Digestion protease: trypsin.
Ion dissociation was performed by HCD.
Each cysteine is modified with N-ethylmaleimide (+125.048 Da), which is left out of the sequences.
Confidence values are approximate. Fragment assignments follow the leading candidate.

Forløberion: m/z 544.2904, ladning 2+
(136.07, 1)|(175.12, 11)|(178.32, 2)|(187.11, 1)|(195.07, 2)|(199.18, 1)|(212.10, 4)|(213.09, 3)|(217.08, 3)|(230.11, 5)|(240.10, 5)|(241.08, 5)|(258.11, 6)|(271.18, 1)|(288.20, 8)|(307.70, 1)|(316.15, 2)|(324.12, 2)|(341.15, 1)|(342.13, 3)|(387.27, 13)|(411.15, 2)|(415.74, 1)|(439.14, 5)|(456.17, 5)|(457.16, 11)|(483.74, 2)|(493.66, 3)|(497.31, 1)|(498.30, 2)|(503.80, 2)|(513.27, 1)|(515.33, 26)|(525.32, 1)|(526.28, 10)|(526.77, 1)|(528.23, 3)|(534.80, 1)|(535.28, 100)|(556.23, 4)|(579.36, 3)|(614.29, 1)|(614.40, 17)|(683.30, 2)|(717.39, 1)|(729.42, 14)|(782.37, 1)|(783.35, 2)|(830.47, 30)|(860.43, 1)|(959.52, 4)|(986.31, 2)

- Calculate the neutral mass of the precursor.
  Evaluating 2 × (m/z − 1.00728) gives 1086.566 Da.

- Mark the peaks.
  y1 175.12, internal TD 217.08, a2 230.11, b2-18 240.10, b2-17 241.08, b2 258.11, y2-17 271.18, y2 288.20, y5^2 307.70, internal TDV 316.15, b3-18 341.15, b3-17 342.13, y3 387.27, y7^2 415.74, b4-18 456.17, b4-17 457.16, y4-17 498.30, y4 515.33, parent-18^2 535.28, b5-17 556.23, y5 614.40, b6-18 683.30, y6 729.42, b7-18 782.37, b7-17 783.35, y7 830.47, y8 959.52

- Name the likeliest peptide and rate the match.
  1. QETDVQVIR, high, 99%

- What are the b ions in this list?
  b2.